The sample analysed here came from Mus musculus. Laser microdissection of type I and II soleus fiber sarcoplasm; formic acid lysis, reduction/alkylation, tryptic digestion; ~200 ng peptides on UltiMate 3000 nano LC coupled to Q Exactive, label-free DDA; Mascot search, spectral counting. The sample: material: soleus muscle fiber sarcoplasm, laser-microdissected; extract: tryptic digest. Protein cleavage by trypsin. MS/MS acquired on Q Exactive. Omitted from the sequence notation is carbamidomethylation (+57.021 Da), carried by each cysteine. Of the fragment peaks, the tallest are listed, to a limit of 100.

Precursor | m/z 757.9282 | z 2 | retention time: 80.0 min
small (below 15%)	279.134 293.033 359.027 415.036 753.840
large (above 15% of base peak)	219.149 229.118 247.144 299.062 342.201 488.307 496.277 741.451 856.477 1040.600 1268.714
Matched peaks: [(219.149, "a2"), (229.118, "internal-VE"), (247.144, "b2"), (342.201, "internal-VEL"), (488.307, "y4"), (496.277, "internal-PK[Formyl]LE"), (741.451, "y6"), (856.477, "y7"), (1040.600, "y9"), (1268.714, "y11")]
Putative IDs:
#1 FVVELADPK[Formyl]LEVK - tentative, 40%
Neutral mass: 1513.842 Da